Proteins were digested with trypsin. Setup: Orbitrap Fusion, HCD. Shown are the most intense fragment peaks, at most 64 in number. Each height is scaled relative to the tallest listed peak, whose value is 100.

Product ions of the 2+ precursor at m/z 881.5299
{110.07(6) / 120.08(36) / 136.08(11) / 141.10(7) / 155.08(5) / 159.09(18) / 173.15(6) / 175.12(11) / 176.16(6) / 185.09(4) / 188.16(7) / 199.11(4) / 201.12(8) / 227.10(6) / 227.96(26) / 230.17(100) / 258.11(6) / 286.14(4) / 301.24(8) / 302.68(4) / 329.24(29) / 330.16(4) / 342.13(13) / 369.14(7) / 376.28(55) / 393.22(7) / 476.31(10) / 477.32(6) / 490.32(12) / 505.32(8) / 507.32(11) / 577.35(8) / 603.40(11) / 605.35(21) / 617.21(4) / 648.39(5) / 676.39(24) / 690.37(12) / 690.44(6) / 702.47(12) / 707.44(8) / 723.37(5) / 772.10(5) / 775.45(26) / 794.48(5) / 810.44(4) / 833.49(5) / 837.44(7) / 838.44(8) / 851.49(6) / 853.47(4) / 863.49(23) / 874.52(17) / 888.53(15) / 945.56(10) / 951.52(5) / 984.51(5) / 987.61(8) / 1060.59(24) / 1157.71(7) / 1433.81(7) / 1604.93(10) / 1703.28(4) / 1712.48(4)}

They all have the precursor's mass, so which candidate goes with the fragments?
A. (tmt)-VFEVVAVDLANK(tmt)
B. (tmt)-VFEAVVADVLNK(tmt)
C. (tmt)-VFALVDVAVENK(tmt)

Option B, (tmt)-VFEAVVADVLNK(tmt).

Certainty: 99%
Assignments: 120.08 imm F | 230.17 intact tag | 286.14 int VAD | 301.24 a1 | 329.24 b1 | 376.28 y1 | 476.31 b2 | 490.32 y2 | 577.35 a3 | 603.40 y3 | 605.35 b3 | 648.39 a4 | 676.39 b4 | 702.47 y4 | 775.45 b5 | 874.52 b6 | 888.53 y6 | 945.56 b7 | 987.61 y7 | 1060.59 b8 | 1157.71 y9 | 1433.81 y11